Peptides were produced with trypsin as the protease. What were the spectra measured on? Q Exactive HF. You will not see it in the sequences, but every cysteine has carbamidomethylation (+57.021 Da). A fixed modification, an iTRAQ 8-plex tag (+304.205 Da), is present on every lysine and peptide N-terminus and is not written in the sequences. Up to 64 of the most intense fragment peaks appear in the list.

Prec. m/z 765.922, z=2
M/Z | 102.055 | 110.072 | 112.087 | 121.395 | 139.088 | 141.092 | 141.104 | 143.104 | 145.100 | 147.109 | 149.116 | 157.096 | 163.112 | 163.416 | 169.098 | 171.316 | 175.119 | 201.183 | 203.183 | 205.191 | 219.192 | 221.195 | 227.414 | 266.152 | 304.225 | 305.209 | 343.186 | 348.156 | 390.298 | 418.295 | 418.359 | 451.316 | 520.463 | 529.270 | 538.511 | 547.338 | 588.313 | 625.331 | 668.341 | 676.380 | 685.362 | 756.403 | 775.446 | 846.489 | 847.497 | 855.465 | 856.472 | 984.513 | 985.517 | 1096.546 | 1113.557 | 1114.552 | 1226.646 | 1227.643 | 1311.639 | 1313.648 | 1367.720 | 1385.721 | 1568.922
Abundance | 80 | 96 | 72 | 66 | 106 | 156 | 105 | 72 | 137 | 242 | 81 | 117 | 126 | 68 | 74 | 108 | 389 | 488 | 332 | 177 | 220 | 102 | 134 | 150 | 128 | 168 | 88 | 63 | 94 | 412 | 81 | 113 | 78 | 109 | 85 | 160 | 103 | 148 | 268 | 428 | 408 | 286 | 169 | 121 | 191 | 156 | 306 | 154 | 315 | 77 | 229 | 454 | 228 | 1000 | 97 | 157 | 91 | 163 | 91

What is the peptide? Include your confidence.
{"LEEVAPPASGTR": 0.99}

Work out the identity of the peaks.
mz,ion
175.119,y1
588.313,y6
685.362,y7
343.186,y7++
756.403,y8
855.465,y9
984.513,y10
1113.557,y11
418.295,b1
547.338,b2
676.380,b3
775.446,b4
846.489,b5
668.341,y7-NH3
1096.546,y11-NH3
390.298,a1
266.152,internal APP
102.055,imm E
112.087,imm R-NH3

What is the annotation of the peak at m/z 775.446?
m/z 775.446 = b4; the first 4 residues (LEEV), charge 1+.

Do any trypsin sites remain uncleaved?
Zero missed sites.